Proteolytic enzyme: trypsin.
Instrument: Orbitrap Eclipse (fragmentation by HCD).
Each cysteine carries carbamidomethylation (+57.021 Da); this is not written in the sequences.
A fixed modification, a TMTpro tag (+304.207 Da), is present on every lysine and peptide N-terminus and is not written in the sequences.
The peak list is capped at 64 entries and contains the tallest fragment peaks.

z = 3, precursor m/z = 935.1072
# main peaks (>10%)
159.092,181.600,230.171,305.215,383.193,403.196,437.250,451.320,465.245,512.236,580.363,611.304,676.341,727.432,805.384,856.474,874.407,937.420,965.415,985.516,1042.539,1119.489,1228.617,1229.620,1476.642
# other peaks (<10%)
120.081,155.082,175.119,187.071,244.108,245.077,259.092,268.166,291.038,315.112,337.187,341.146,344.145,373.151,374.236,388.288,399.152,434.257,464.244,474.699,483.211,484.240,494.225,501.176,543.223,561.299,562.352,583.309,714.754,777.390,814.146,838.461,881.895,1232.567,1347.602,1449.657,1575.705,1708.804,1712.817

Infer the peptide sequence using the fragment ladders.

The 3+ precursor at m/z 935.1072 corresponds to a neutral mass of 2802.300 Da.

y ladder, starting at 19.018 for water plus a proton, read from the C-terminus:
y1 451.320: +432.302 = K(+304.21)
y2 580.363: +129.043 = E
y3 727.432: +147.069 = F
y4 856.474: +129.042 = E
y5 985.516: +129.042 = E
y6 1042.539: +57.023 = G
y7 1228.617: +186.078 = W
Remainder from the last y ion to MH+: 1574.69 = a gap, not read here

b series read N-terminus first; origin at a proton (1.007):
b1 465.245: +464.238 = C(+57.02) with the terminal +304.21
b3 676.341: +211.096 = a gap, perhaps N + P
b4 805.384: +129.043 = E
b5 965.415: +160.031 = C(+57.02)
b7 1119.489: +154.074 = a gap, perhaps G + P
b8 1232.567: +113.078 = L/I
b9 1347.602: +115.035 = D
b10 1476.642: +129.040 = E
b11 1575.705: +99.063 = V

Result: C<211.096>EC<154.074>LDEVWGEEFEK, incomplete where a mass is shown. Read L as L or I.

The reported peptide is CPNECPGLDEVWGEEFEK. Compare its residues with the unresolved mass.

211.096 = PN (calculated 211.096)
154.074 = PG (calculated 154.074)
Whole peptide: calculated 2802.313 Da, measured 2802.300.

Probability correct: 90%
Matched peaks:
* 451.320 = y1 +K
* 580.363 = y2 +E
* 727.432 = y3 +F
* 856.474 = y4 +E
* 985.516 = y5 +E
* 1042.539 = y6 +G
* 1228.617 = y7 +W
* 465.245 = b1 +C
* 676.341 = b3 +PN
* 805.384 = b4 +E
* 965.415 = b5 +C
* 1119.489 = b7 +PG
* 1232.567 = b8 +L
* 1347.602 = b9 +D
* 1476.642 = b10 +E
* 1575.705 = b11 +V
* 562.352 = y2-H2O
* 838.461 = y4-H2O
* 437.250 = a1
* 777.390 = a4
* 937.420 = a5
* 155.082 = int(PG)
* 187.071 = int(GE)
* 244.108 = int(WG)
* 245.077 = int(DE)
* 259.092 = int(EE)
* 268.166 = int(PGL)
* 315.112 = int(CPG)
* 341.146 = int(PNE)
* 344.145 = int(DEV)
* 373.151 = int(WGE)
* 383.193 = int(PGLD)
* 501.176 = int(PNEC)
* 512.236 = int(PGLDE)
* 611.304 = int(PGLDEV)
* 120.081 = immonium F
* 159.092 = immonium W
* 305.215 = intact tag
* 1229.620 = y7 iso1